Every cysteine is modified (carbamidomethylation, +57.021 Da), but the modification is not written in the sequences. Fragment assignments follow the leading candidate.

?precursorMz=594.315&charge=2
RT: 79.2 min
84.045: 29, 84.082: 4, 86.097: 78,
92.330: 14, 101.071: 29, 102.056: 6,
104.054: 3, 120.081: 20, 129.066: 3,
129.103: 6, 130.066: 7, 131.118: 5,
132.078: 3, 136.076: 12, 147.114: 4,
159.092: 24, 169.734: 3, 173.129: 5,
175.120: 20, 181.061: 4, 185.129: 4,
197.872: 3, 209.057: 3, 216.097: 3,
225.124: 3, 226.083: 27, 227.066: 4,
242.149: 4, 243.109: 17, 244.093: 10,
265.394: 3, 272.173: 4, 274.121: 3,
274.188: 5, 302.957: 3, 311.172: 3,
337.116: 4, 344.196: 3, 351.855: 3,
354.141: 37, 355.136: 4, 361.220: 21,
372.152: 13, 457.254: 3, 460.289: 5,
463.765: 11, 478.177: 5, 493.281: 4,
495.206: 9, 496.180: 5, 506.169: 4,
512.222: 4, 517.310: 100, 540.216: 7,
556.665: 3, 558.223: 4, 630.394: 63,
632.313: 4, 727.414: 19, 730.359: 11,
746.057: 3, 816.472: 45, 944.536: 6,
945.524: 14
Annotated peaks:
- 175.120: y1
- 274.188: y2
- 361.220: y3
- 460.289: y4
- 517.310: y5
- 630.394: y6
- 816.472: y7
- 944.536: y8
- 244.093: b2
- 372.152: b3
- 344.196: y3-NH3
- 463.765: y8-H2O²⁺
- 226.083: b2-H2O
- 227.066: b2-NH3
- 354.141: b3-H2O
- 540.216: b4-H2O
- 102.056: a1
- 216.097: a2
- 243.109: internal NQ
- 84.045: Imm-E-H2O
- 86.097: Imm-L/I
- 101.071: Imm-Q
- 159.092: Imm-W
Best candidate: ENQWLGVSVR
Certainty: confident
Modified residues: none
Formula: C52H82N16O16
Calculated monoisotopic mass: 1186.6095 Da
Bonds covered: 8 of 9
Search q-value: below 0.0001
From protein: Integrin alpha-7 (Itga7, Q61738)
Measured neutral mass: 1186.615 Da
Stretches of unproven order: E1-N2

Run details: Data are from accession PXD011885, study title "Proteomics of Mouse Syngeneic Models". Species of origin: Mus musculus. Recorded for this sample: strain: RENCA; tumor type: renal cancer; extract: membrane-enriched fraction. The enzyme used for digestion was trypsin. Note that the data were acquired on Q Exactive with HCD fragmentation.